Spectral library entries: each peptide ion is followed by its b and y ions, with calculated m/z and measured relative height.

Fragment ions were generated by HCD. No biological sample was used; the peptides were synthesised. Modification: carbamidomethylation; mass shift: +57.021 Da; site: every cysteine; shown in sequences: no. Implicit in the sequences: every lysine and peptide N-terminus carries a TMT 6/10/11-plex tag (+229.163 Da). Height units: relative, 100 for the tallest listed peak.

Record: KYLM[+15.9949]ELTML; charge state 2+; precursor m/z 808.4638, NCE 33
263.142 10 y2
364.190 4 y3
505.809 10 b4 2+
570.330 45 b5 2+
587.428 6 b1
626.872 58 b6 2+
677.396 100 b7 2+
742.917 27 b8 2+
750.491 4 b2
863.576 5 b3
1010.611 1 b4
1139.653 5 b5
1252.738 6 b6
1353.785 3 b7

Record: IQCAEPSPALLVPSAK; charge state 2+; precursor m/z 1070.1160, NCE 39
343.254 21 b1
376.276 20 y1
447.313 8 y2
471.313 16 b2
534.345 5 y3
631.398 100 y4
702.381 21 b4
730.466 15 y5
831.423 68 b5
843.550 6 y6
928.476 4 b6
1015.508 18 b7
1124.724 4 y9
1183.598 9 b9
1296.682 10 b10
1308.809 5 y11
1409.766 11 b11
1508.834 8 b12

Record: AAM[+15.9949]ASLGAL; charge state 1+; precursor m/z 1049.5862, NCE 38
132.102 2 y1
203.139 2 y2
260.160 2 y3
301.207 76 b1
372.244 100 b2
373.245 1 y4
519.280 31 b3
590.317 15 b4
677.349 24 b5
790.433 5 b6
847.455 8 b7
918.492 3 b8

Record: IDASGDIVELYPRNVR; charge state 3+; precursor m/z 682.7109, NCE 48
175.119 54 y1
274.187 8 y2
321.196 9 y5 2+
343.254 26 b1
388.230 11 y3
402.727 5 y6 2+
458.281 56 b2
523.791 1 y8 2+
529.318 22 b3
573.325 1 y9 2+
616.350 12 b4
629.867 5 y10 2+
641.384 5 y5
673.372 13 b5
788.399 100 b6
794.926 2 y14 2+
804.448 2 y6
901.483 16 b7
917.532 2 y7
1000.551 4 b8
1129.594 5 b9

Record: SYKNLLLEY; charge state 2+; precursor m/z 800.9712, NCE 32
182.081 1 y1
311.124 1 y2
317.202 3 b1
476.287 13 b4 2+
480.266 2 b2
532.829 52 b5 2+
589.371 100 b6 2+
645.913 66 b7 2+
710.434 70 b8 2+
837.523 2 b3
951.566 4 b4
1064.651 5 b5
1121.677 2 y7
1177.734 6 b6
1284.740 2 y8
1290.819 2 b7

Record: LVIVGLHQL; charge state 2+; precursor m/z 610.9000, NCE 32
132.102 1 y1
260.160 18 y2
343.254 11 b1
397.219 35 y3
442.323 15 b2
481.323 79 b7 2+
510.303 2 y4
545.353 100 b8 2+
555.407 21 b3
567.325 5 y5
654.475 18 b4
666.393 3 y6
711.497 59 b5
779.477 1 y7
824.581 100 b6
878.546 2 y8
961.640 14 b7

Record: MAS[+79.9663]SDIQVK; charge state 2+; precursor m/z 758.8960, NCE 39
361.211 56 b1
376.276 100 y1
432.248 28 b2
475.344 33 y2
603.403 28 y3
716.487 31 y4
831.514 6 y5
918.546 5 y6

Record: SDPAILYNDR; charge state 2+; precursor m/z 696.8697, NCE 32
175.119 40 y1
290.146 2 y2
317.202 9 b1
404.189 2 y3
432.229 100 b2
529.282 2 b3
567.252 4 y4
600.319 15 b4
680.336 6 y5
713.403 24 b5
793.420 3 y6
826.487 16 b6
864.457 2 y7
961.510 89 y8
989.551 4 b7
1076.537 4 y9
1103.593 2 b8
1218.620 10 b9

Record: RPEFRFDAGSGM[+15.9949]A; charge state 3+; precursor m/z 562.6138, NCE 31
193.639 4 b1 2+
237.090 12 y2
294.112 4 y3
306.687 9 b3 2+
381.144 3 y4
386.271 5 b1
458.272 4 b5 2+
509.202 10 y6
531.806 3 b6 2+
589.319 68 b7 2+
612.367 5 b3
624.838 5 b8 2+
653.349 12 b9 2+
696.865 12 b10 2+
725.375 100 b11 2+
798.893 14 b12 2+

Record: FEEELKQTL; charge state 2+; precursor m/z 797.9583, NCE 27
377.239 31 b1
506.281 36 b2
617.858 68 b6 2+
635.324 25 b3
681.887 89 b7 2+
718.466 25 y4
732.411 100 b8 2+
764.366 34 b4
831.550 30 y5
877.450 19 b5
960.593 18 y6
1089.635 19 y7
1218.678 20 y8